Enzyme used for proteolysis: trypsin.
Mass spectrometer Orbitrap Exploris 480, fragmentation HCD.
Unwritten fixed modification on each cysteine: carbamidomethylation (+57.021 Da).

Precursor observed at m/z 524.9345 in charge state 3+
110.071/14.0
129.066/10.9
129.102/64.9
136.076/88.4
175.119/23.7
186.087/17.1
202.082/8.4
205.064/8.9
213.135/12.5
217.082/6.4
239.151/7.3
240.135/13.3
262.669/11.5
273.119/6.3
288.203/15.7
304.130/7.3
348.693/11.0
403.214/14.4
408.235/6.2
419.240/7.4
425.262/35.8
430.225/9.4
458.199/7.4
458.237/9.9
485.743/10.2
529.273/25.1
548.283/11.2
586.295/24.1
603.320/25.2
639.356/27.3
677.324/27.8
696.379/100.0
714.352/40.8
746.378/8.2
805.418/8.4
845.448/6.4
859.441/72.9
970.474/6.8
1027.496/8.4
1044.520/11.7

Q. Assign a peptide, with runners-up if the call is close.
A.
#1 KQSGGAGQYGDVHIR: 0.99

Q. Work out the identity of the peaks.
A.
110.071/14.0 imm. H
129.066/10.9 internal GA
129.102/64.9 none
136.076/88.4 imm. Y
175.119/23.7 y1
186.087/17.1 internal GQ
202.082/8.4 internal SGG
205.064/8.9 none
213.135/12.5 y3++
217.082/6.4 none
239.151/7.3 b2-H2O
240.135/13.3 b2-NH3
262.669/11.5 y4++
273.119/6.3 internal QSG
288.203/15.7 y2
304.130/7.3 none
348.693/11.0 y6++
403.214/14.4 none
408.235/6.2 y3-NH3
419.240/7.4 none
425.262/35.8 y3
430.225/9.4 y7++
458.199/7.4 none
458.237/9.9 b5
485.743/10.2 y8-NH3++
529.273/25.1 b6
548.283/11.2 none
586.295/24.1 b7
603.320/25.2 none
639.356/27.3 y5
677.324/27.8 none
696.379/100.0 y6
714.352/40.8 b8
746.378/8.2 none
805.418/8.4 none
845.448/6.4 none
859.441/72.9 y7
970.474/6.8 y8-NH3
1027.496/8.4 y9-NH3
1044.520/11.7 y9